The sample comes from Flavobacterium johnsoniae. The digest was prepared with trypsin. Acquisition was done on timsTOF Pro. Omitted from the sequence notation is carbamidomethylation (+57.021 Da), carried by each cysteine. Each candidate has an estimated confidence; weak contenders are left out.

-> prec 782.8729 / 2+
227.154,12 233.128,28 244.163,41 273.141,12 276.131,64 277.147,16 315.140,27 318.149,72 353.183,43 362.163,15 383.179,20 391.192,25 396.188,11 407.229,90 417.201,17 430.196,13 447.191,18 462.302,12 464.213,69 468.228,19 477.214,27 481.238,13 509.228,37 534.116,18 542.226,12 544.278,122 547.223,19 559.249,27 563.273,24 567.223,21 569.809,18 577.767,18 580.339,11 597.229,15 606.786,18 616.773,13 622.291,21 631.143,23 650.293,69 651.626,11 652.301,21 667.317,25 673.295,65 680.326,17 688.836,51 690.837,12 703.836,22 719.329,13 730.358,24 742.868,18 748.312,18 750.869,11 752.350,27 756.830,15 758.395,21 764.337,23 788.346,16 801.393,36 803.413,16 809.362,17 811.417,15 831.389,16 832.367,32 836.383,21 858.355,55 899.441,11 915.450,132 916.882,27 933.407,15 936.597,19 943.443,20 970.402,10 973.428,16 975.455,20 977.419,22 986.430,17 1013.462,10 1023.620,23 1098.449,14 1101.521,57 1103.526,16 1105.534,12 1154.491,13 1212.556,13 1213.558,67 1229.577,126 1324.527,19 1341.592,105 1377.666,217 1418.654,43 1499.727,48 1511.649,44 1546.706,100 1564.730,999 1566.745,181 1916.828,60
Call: STFQWNWAHYPK
Posterior probability: 99%
Modified residues: none; Elemental formula: C76H97N19O18; Bonds covered: 9 of 11; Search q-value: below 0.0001; Protein match: Phosphoribosylformylglycinamidine synthase (purL, A0A1J7BM76); Protein's organism: Flavobacterium johnsoniae; Precursor neutral mass: 1563.731 Da; Order not shown by the fragments: S1-T2, W7-A8
Peak identities:
1564.730	prec
915.450	y7
1229.577	y9
544.278	y4
407.229	y3
318.149	b3-H2O
464.213	b4
650.293	b5
1101.521	y8
688.836	y10^2
1418.654	b11
244.163	y2
509.228	int(NWAH)
801.393	y6
730.358	y11-H2O^2
764.337	b6
447.191	b4-NH3
606.786	y9-NH3^2
680.326	y10-NH3^2
933.407	b7-NH3
1212.556	y9-NH3